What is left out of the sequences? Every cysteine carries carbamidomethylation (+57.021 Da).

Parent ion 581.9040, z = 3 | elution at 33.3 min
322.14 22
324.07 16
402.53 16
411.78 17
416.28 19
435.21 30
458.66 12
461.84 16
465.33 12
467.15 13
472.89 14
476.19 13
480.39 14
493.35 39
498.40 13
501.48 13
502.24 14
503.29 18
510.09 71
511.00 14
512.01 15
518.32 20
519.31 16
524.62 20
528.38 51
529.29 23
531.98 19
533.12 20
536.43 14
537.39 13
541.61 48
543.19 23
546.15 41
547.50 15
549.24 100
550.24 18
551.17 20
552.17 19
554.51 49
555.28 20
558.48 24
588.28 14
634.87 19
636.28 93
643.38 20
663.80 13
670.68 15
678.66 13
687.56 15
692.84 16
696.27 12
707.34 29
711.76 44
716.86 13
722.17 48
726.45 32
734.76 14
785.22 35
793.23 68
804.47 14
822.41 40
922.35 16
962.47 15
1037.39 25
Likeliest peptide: YCADPDAEDASNIM(ox)R
Confidence: 99%
Chemical formula: C69H106N20O29S2
Calculated mass: 1742.6876 Da
Precursor error: +1.5 ppm
Explained intensity: 47%
Backbone bonds with an ion: 11 of 14
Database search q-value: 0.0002
Precursor neutral mass: 1742.690 Da
Residues whose order the peaks leave open: Y1-C2, A3-D4, P5-D6
Identified fragments:
ion	m/z
y2	322.14
b2	324.07
y7++	411.78
y3	435.21
b8++	461.84
y8++	476.19
b4	510.09
b4 M+1	511.00
y4	549.24
y4 M+1	550.24
b10++	554.51
y5	636.28
y6	707.34
b13++	711.76
b6	722.17
b14++	785.22
b7	793.23
y7	822.41
b8	922.35
b9	1037.39

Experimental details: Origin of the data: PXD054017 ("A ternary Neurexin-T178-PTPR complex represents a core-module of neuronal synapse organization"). Species in the dataset: Mus musculus and Rattus norvegicus. Sample conditions: material: brain membrane fraction; treatment: affinity purification with anti-NRX1-3; method: Orbitrap Elite, CID top10. For digestion, trypsin was used. Dissociation method: CID. Fragment tolerance: 0.5 m/z.